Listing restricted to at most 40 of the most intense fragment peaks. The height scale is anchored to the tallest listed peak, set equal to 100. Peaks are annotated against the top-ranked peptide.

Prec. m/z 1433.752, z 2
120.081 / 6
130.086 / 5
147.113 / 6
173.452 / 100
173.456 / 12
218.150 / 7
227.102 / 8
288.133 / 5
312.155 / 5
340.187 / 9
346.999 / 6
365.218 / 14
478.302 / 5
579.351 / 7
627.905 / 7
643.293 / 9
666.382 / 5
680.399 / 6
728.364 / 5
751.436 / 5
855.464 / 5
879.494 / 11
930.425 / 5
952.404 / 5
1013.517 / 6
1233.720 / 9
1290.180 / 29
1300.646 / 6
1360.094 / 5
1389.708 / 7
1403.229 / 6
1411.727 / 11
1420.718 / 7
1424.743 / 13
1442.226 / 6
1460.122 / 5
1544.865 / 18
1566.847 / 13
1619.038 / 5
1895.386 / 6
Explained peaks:
- 147.113: y1 +K
- 218.150: y2 +A
- 365.218: y3 +F
- 478.302: y4 +L
- 579.351: y5 +T
- 680.399: y6 +T
- 751.436: y7 +A
- 879.494: y8 +Q
- 1233.720: y11 +QII
- 1566.847: y14 +PVD[Cation:Na]
- 1290.180: y24++
- 288.133: b2 +WT
- 728.364: b6
- 930.425: b8 +SD
- 1300.646: b12
- 130.086: y1-NH3
- 1424.743: precursor-H2O++
- 340.187: internal PEL
- 643.293: internal PELTSD
- 120.081: imm F
Call: WTPELTSDVTGIPVDQIIQATTLFAK and a sodium ion in place of a proton (+21.982 Da), position not fixed by the fragments
Assignment confidence: strong
Protein: Formate dehydrogenase, catalytic subunit alpha FdhA (fdhA3, A0AA86AQU3); Location: 310-335

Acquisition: Organisms in this study: Sulfurospirillum multivorans and Sulfurospirillum cavolei NBRC 109482. The sample: material: cells; extract: crude extract, short SDS gel cleanup. Digestion was done with trypsin. Acquisition: HCD on Orbitrap Fusion.